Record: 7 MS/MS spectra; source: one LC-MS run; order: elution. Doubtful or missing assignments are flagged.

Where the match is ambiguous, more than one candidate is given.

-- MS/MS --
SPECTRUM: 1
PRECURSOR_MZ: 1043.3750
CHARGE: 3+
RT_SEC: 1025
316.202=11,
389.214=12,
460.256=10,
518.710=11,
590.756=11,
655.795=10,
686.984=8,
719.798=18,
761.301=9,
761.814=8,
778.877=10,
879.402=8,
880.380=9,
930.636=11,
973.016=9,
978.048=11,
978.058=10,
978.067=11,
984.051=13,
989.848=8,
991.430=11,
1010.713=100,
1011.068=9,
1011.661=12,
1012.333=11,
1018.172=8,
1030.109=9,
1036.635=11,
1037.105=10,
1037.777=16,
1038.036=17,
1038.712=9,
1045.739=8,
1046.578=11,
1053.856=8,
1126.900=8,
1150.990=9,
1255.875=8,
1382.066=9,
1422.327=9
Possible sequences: {"LVEDERS[Phospho]DREET[Phospho]ES[Phospho]S[Phospho]EGEEAAAGGGAK": "low, 50%"}
Observed mass: 3127.103 Da
Peak labels:
| m/z | ion |
|---|---|
| 389.21 | y5 |
| 460.26 | y6 |
| 590.76 | b9²⁺ |
| 719.80 | b11²⁺ |
| 761.30 | b12-H3PO4²⁺ |
| 1010.71 | precursor-H3PO4³⁺ |

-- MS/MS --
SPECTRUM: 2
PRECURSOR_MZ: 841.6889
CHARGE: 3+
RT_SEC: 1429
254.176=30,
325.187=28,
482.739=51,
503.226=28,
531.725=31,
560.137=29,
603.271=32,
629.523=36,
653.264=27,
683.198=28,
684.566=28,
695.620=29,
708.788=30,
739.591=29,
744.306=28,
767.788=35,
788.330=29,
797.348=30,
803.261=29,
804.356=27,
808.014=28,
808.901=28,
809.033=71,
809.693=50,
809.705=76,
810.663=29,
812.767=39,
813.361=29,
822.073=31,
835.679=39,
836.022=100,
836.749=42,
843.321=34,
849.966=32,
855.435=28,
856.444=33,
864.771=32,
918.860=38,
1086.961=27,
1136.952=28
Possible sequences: no confident match
Observed mass: 2522.045 Da

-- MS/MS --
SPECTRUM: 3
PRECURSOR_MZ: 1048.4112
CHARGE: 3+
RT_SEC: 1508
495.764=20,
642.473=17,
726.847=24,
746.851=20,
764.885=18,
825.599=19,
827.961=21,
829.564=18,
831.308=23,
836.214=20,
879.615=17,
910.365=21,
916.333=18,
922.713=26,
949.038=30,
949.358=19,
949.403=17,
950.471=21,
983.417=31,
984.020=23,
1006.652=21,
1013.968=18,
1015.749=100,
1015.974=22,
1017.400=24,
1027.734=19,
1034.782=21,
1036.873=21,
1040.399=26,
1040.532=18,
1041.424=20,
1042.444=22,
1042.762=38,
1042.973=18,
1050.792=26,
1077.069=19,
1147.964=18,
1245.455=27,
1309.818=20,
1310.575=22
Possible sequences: unknown
Observed mass: 3142.212 Da

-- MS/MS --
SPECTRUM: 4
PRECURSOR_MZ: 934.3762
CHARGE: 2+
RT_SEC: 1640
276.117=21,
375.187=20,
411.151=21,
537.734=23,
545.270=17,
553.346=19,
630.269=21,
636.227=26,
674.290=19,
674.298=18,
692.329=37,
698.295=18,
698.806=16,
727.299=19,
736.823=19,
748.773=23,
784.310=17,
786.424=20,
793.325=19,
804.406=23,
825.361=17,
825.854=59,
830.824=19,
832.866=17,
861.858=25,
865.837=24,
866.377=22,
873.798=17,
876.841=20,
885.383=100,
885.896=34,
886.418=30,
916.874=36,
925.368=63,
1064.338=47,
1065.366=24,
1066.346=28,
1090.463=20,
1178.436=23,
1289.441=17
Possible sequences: {"STSVTSQISN[Deamidated]GS[Phospho]HMSYT": "low, 40%"}
Observed mass: 1866.738 Da
Peak labels:
| m/z | ion |
|---|---|
| 1064.34 | y9 |
| 276.12 | b3 |
| 375.19 | b4 |
| 804.41 | b8 |
| 793.33 | b15²⁺ |
| 698.30 | y13-H3PO4²⁺ |
| 674.30 | b7-NH3 |
| 784.31 | b15-H2O²⁺ |
| 825.85 | b16-H3PO4²⁺ |
| 865.84 | b16-H2O²⁺ |
| 885.38 | precursor-H3PO4²⁺ |
| 925.37 | precursor-H2O²⁺ |

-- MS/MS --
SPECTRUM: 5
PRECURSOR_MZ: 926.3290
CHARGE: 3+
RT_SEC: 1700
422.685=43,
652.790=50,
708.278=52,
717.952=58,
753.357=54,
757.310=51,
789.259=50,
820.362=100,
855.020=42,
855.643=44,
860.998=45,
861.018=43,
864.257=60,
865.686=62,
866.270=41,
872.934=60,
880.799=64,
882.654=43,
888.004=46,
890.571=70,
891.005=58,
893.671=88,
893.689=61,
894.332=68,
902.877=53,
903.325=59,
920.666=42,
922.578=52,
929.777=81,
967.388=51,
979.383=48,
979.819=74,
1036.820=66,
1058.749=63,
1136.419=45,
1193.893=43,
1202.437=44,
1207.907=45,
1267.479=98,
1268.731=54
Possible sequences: {"KVHPYEDS[Phospho]DS[Phospho]S[Phospho]EDEVDWQDTR": "very low, 25%"}
Observed mass: 2775.965 Da
Peak labels:
| m/z | ion |
|---|---|
| 820.36 | y6 |
| 929.78 | b14²⁺ |
| 1036.82 | b16²⁺ |
| 1193.89 | b18²⁺ |
| 880.80 | b14-H3PO4²⁺ |
| 1202.44 | b19-H3PO4²⁺ |
| 893.67 | precursor-H3PO4³⁺ |
| 920.67 | precursor-NH3³⁺ |

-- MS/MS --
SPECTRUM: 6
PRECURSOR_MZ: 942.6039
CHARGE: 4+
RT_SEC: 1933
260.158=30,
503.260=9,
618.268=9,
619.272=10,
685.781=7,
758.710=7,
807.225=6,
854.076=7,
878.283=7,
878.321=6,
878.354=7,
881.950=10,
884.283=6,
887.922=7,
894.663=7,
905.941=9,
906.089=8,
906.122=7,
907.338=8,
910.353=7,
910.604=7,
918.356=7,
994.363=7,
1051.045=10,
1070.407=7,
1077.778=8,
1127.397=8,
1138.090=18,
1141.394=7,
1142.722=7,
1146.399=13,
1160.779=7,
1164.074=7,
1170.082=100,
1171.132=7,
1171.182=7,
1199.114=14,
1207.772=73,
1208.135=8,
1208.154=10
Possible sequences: no reliable match
Observed mass: 3766.386 Da

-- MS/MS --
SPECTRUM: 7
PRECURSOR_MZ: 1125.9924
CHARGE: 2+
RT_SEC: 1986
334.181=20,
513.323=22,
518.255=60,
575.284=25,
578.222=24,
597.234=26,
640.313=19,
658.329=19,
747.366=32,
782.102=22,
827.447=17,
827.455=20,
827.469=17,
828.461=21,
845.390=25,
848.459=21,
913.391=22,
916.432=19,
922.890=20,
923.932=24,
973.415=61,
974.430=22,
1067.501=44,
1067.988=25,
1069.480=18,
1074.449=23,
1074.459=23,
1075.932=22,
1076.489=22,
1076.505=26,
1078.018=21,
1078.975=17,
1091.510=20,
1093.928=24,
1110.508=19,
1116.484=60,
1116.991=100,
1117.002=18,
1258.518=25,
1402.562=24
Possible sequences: {"SAFTPATATGSS[Phospho]PS[Phospho]PVLGQGEK selected as M+1": "moderate, 80%", "SAFTPATATGS[Phospho]SPS[Phospho]PVLGQGEK selected as M+1": "very low, 5%"}
Localization is not certain.
Species: Homo sapiens | Observed mass: 2249.970 Da (M+1 peak)
Peak labels (top candidate):
| m/z | ion |
|---|---|
| 518.26 | y5 |
| 827.46 | y8 |
| 1091.51 | y10 |
| 1258.52 | y11 |
| 1402.56 | y13 |
| 575.28 | b6 |
| 747.37 | b8 |
| 913.39 | y18-H2O²⁺ |
| 923.93 | y19-H3PO4²⁺ |
| 1076.51 | precursor-H3PO4²⁺ |
| 1116.48 | precursor-H2O²⁺ |
| 828.46 | y8 iso1 |
| 1116.99 | precursor-H2O²⁺ iso1 |

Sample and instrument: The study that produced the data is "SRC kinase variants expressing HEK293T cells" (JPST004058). The sample was sourced from Homo sapiens. Sample conditions: strain: HEK293T; material: cell lysate; extract: TiO2 phosphopeptide enrichment; genotype: GFP only (control). Proteolytic enzyme: trypsin.